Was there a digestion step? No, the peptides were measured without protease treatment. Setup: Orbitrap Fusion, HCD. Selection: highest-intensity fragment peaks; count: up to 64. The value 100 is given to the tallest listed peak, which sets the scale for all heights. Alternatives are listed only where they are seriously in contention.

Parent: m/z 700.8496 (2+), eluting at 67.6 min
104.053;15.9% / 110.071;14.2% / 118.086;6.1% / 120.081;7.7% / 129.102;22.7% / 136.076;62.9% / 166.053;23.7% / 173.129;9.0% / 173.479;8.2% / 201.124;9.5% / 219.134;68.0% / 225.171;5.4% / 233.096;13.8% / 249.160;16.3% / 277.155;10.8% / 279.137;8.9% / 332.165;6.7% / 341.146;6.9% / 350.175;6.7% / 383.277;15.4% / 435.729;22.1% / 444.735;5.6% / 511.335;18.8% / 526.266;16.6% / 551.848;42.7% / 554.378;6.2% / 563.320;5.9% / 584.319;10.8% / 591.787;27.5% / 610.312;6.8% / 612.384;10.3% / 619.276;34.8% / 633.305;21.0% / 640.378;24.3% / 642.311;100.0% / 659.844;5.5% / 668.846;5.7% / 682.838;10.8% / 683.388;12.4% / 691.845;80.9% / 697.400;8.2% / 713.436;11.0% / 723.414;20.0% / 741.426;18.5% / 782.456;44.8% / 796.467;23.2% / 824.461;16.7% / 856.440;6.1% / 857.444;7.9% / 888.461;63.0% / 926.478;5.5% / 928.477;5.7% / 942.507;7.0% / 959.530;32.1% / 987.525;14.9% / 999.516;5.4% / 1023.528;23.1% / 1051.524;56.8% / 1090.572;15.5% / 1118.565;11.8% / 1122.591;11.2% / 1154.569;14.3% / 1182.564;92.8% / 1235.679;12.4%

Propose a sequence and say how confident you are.
RLLQETM[+15.9949]YMTV (0.99)

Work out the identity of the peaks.
mz,ion
118.086,y(1) +V
219.134,y(2) +T
350.175,y(3) +M
383.277,b(3) +RLL
511.335,b(4) +Q
640.378,b(5) +E
741.426,b(6) +T
888.461,b(7) +M[+15.9949]
444.735,b(7)(2+)
1051.524,b(8) +Y
526.266,b(8)(2+)
1182.564,b(9) +M
591.787,b(9)(2+)
642.311,b(10)(2+) +T
201.124,y(2)-H2O
332.165,y(3)-H2O
723.414,b(6)-H2O
824.461,b(7)-CH4SO
435.729,b(7)-H2O(2+)
987.525,b(8)-CH4SO
1118.565,b(9)-CH4SO
633.305,b(10)-H2O(2+)
612.384,a(5)
1023.528,a(8)
1154.569,a(9)
668.846,prec-CH4SO(2+)
691.845,prec-H2O(2+)
233.096,int MT
104.053,imm(M)
136.076,imm(Y)

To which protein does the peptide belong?
G2/mitotic-specific cyclin-B1 (CCNB1, P14635), residues 217 to 227.

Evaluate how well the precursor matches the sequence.
The expected m/z is 700.8493, making the error +0.5 ppm.